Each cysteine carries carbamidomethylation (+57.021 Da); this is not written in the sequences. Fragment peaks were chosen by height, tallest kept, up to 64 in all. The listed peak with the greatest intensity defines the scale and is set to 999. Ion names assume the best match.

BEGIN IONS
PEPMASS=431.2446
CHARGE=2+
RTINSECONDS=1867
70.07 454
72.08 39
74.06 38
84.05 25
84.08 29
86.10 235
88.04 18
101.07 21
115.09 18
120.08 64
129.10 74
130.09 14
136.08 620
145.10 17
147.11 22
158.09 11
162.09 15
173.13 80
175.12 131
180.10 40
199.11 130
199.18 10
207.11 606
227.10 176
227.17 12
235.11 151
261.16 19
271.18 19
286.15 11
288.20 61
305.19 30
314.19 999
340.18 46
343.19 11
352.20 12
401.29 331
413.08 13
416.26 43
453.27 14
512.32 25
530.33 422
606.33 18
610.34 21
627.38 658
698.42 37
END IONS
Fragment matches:
ion	m/z
y1 +R	175.12
y2 +L	288.20
y3 +I	401.29
y4 +E	530.33
y5 +P	627.38
y5^2+	314.19
y6 +A	698.42
b2 +YA	235.11
y1-NH3	158.09
y2-NH3	271.18
y4-H2O	512.32
y5-H2O^2+	305.19
a2	207.11
int PE-CO	199.11
int IL-CO	199.18
int PE	227.10
int IL	227.17
int PEI	340.18
int PEIL	453.27
immonium P	70.07
immonium E-H2O	84.05
immonium L/I	86.10
immonium Y	136.08
Putative IDs:
1. YAPEILR: 99%
Modified residues: none
Calculated mass: 860.4756 Da
Backbone bonds with an ion: 6 of 6
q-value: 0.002
Neutral mass: 860.475 Da
Peptide ends: one end was not made by the enzyme
Stretches of unproven order: none

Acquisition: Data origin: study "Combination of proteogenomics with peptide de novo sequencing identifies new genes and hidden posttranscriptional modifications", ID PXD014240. Sample from Sordaria macrospora. Sample conditions: strain: R19027 (wild type); genotype: wild type; genome: PRJNA391581; material: mycelium; time: 7 days; medium: BMM liquid medium; method: trypsin digestion, pH 8. Digestion protease: trypsin.